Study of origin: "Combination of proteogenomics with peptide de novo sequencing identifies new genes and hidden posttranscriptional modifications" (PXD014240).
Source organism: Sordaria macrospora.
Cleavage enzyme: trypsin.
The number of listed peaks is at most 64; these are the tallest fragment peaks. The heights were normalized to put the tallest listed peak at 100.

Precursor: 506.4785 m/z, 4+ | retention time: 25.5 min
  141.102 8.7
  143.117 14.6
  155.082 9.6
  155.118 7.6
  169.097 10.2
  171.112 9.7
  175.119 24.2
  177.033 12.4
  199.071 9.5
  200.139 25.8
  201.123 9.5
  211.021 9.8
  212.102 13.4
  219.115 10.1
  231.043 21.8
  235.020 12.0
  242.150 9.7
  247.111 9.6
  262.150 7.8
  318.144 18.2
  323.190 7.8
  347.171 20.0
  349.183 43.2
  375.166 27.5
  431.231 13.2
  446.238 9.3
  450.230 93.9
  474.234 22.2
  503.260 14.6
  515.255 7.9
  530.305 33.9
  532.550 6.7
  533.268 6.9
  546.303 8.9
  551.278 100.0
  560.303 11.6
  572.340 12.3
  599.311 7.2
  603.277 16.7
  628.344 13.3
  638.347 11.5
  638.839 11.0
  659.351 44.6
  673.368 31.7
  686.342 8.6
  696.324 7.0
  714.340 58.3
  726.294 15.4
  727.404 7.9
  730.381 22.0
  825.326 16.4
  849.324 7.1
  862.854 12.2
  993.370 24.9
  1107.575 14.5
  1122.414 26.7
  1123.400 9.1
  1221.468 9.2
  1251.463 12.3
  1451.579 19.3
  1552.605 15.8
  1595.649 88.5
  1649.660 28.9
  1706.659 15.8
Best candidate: VAKPGGYVEC[Glutathione]YTTSSR
Confidence: 90%
Intensity explained: 44%
Bond coverage: 11 of 15
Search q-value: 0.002
Observed mass: 2021.885 Da
Order not shown by the fragments: V1-A2, P4-Y7
Labelled peaks: b3-H2O++ at 141.102, a2+ at 143.117, b2+ at 171.112, y1+ at 175.119, int(PGG) at 212.102, y2+ at 262.150, y3+ at 349.183, int(PGGY) at 375.166, y4+ at 450.230, int(PGGYV) at 474.234, y5-H2O+ at 533.268, y5+ at 551.278, int(PGGYVE) at 603.277, b7+ at 673.368, y6-H2O+ at 696.324, y6+ at 714.340, y13++ at 862.854, y7+ at 1122.414, y8+ at 1251.463, y11-H2O+ at 1552.605